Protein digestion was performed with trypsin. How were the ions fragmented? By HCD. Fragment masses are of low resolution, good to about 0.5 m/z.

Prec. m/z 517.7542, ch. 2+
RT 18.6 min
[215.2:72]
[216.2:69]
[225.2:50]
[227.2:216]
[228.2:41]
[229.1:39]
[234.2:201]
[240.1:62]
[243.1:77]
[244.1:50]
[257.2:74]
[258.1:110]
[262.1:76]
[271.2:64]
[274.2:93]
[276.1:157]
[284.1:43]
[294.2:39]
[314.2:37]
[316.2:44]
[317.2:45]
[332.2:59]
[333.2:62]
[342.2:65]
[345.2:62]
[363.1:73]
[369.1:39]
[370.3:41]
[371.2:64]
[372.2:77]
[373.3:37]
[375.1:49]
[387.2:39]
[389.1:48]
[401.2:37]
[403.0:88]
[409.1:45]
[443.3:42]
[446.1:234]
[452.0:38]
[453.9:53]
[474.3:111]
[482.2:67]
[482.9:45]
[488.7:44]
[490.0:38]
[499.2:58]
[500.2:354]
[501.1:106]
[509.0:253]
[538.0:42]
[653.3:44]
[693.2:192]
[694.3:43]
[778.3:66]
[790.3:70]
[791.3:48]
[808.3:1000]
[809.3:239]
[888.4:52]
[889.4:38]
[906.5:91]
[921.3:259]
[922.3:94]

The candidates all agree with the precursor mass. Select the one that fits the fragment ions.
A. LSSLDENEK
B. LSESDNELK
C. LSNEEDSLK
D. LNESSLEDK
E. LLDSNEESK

Select E (LLDSNEESK). Matched b and y ion counts: 5 for A, 3 for B, 2 for C, 4 for D and 8 for E.

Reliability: 0.99
Annotated peaks: 227.2 = b2, 234.2 = y2, 314.2 = a3, 342.2 = b3, 345.2 = y3-18, 363.1 = y3, 509.0 = parent-18^2, 693.2 = y6, 694.3 = y6 isotope, 790.3 = y7-18, 808.3 = y7, 809.3 = y7 isotope, 888.4 = b8, 889.4 = b8 isotope, 921.3 = y8, 922.3 = y8 isotope